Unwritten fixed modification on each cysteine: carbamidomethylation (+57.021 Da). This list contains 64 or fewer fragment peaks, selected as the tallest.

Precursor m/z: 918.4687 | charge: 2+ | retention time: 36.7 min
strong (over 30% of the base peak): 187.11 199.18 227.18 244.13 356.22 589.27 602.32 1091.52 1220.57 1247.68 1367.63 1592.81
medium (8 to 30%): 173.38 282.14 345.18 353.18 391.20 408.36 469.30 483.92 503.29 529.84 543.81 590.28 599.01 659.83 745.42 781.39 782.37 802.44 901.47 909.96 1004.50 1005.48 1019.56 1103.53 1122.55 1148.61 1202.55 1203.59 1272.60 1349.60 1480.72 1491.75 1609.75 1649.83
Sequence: LIELFESSDSLKETGPA
Confidence: very high, 99%
Other contenders: none found
Modified residues: none
Share of listed intensity explained: 63%
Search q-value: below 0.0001
Protein match: Methionine synthase (metH, A0A0D8FYZ1)
Cleavage: one end was not made by the enzyme
Identified fragments: y12 at 1220.57, y13 at 1367.63, y11 at 1091.52, b3 at 356.22, y2 at 187.11, b14 at 1592.81, b2 at 227.18, y3 at 244.13, a2 at 199.18, y6 at 602.32, b15 at 1649.83, y15 at 1609.75, y10 at 1004.50, y12-H2O at 1202.55, b13 at 1491.75, y14 at 1480.72, y8 at 802.44, precursor-NH3++ at 909.96, b4 at 469.30, b10-H2O at 1103.53, b6 at 745.42, IELF internal at 503.29, y4 at 345.18, b8-H2O at 901.47

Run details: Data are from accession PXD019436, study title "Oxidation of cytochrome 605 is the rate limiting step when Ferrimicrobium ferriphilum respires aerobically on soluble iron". Taxonomy: Ferrimicrobium acidiphilum DSM 19497. Recorded for this sample: strain: DSM 19497; material: cells. Digest: trypsin. Data were collected with HCD fragmentation on Orbitrap Fusion.